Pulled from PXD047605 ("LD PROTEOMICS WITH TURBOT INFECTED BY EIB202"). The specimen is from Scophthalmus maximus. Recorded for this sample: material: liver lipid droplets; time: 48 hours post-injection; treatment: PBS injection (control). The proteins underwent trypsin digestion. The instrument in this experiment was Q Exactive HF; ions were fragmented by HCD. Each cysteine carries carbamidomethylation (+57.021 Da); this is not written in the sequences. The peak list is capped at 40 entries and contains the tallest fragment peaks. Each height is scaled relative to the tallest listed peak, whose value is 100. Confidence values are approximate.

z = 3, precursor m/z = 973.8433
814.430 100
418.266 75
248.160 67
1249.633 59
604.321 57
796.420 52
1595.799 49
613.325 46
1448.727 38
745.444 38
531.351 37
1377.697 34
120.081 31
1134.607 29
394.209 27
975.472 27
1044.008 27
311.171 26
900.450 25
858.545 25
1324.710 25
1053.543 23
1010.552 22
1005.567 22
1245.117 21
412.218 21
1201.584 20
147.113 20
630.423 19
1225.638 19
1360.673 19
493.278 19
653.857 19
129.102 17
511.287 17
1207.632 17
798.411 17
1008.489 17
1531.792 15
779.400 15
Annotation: 147.113 (y1) | 248.160 (y2) | 418.266 (y4) | 531.351 (y5) | 630.423 (y6) | 745.444 (y7) | 1005.567 (y9) | 1134.607 (y10) | 1249.633 (y11) | 1377.697 (y12) | 1448.727 (y13) | 1595.799 (y14) | 1053.543 (y19++) | 814.430 (b7) | 1010.552 (b9) | 1225.638 (b11) | 613.325 (b11++) | 1324.710 (b12) | 129.102 (y1-H2O) | 1360.673 (y12-NH3) | 1531.792 (y14-CH4SO) | 796.420 (b7-H2O) | 1207.632 (b11-H2O) | 604.321 (b11-H2O++) | 653.857 (b12-H2O++) | 311.171 (PVN internal) | 412.218 (QSVP internal) | 511.287 (PVNTV internal) | 120.081 (immonium F)
Top candidate: EKLEQSVPVNTVFAQDEM[Oxidation]IDVIGITK
P(correct): 0.99
Formula: C128H211N31O44S
Mass error: +4.6 ppm
Matched intensity: 81%
Backbone bonds with an ion: 15 of 25
Precursor neutral mass: 2918.508 Da
Order not fixed by the main ion series: E1-V7, P8-V9, N10-T11, M18-I19, G23-I24